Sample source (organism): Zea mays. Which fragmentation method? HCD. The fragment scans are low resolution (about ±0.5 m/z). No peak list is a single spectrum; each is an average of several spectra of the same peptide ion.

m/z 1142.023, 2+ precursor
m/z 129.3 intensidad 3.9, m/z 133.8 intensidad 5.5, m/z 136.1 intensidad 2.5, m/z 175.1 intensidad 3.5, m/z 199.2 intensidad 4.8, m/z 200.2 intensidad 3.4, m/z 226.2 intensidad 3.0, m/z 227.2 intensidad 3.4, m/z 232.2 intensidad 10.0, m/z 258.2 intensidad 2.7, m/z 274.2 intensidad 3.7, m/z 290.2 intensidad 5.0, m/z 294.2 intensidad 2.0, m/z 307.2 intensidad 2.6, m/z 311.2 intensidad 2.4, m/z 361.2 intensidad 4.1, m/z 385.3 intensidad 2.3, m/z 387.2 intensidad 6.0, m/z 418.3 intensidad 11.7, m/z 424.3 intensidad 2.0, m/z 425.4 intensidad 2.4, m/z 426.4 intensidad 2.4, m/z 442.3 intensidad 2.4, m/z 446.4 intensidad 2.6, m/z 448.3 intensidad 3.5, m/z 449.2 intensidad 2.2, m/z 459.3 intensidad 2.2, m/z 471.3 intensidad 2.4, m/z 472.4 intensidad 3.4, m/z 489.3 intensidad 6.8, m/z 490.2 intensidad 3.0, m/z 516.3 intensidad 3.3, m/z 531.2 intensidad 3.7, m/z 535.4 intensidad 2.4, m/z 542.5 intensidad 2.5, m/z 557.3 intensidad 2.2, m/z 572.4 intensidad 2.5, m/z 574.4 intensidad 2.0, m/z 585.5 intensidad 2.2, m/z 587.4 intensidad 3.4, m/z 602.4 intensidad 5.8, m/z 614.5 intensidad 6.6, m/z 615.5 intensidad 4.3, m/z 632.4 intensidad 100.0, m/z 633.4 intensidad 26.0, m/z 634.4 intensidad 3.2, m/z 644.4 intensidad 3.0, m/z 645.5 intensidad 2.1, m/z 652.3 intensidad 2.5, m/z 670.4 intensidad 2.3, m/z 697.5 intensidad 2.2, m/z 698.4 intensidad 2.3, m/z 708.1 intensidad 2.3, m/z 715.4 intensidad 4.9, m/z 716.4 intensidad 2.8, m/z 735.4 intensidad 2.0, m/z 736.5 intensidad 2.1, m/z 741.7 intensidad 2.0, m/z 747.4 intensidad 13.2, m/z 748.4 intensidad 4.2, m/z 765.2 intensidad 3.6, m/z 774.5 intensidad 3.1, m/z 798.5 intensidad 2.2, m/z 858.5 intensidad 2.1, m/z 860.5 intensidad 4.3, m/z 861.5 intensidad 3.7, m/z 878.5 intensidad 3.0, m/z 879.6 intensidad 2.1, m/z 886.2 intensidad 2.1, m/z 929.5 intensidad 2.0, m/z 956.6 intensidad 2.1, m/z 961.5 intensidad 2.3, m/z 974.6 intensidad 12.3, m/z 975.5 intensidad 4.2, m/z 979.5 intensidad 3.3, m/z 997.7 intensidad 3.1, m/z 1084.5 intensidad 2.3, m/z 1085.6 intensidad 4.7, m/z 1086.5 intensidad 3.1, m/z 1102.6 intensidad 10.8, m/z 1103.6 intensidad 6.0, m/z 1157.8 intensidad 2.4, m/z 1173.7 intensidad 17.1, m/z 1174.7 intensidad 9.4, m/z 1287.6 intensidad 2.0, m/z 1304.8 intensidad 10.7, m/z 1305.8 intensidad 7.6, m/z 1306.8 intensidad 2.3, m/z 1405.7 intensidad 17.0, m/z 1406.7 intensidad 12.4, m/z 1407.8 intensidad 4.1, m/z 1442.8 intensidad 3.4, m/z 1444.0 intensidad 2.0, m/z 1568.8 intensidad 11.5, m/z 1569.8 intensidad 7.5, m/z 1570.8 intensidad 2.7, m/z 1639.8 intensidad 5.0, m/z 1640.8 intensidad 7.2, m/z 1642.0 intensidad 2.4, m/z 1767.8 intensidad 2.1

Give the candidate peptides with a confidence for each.
#1 ILC[Carbamidomethyl]EQAYTMAQNLDPSSEGR - 99%

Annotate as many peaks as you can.
136.1 = Y immonium; 175.1 = y1; 199.2 = a2; 227.2 = b2; 232.2 = y2; 361.2 = y3; 387.2 = b3; 448.3 = y4; 516.3 = b4; 535.4 = y5; 587.4 = y11²⁺; 632.4 = y6; 633.4 = y6 M+1; 644.4 = b5; 697.5 = b6-H2O; 698.4 = b6-NH3; 715.4 = b6; 716.4 = b6 M+1; 747.4 = y7; 748.4 = y7 M+1; 878.5 = b7; 879.6 = b7 M+1; 956.6 = y9-H2O; 961.5 = b8-H2O; 974.6 = y9; 975.5 = y9 M+1; 979.5 = b8; 1084.5 = y10-H2O; 1102.6 = y10; 1103.6 = y10 M+1; 1173.7 = y11; 1174.7 = y11 M+1; 1287.6 = y12-NH3; 1304.8 = y12; 1305.8 = y12 M+1; 1405.7 = y13; 1406.7 = y13 M+1; 1568.8 = y14; 1569.8 = y14 M+1; 1639.8 = y15; 1767.8 = y16

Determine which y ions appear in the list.
y1, y2, y3, y4, y5, y6, y7, y9, y10, y11, y12, y13, y14, y15 and y16.

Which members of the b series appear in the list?
b2, b3, b4, b5, b6, b7 and b8.

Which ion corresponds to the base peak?
The peak at m/z 632.4 belongs to y6, i.e. the last 6 residues (PSSEGR), charge 1+.

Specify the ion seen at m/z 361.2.
The annotation at m/z 361.2 is y3, which stands for the last 3 residues (EGR), charge 1+.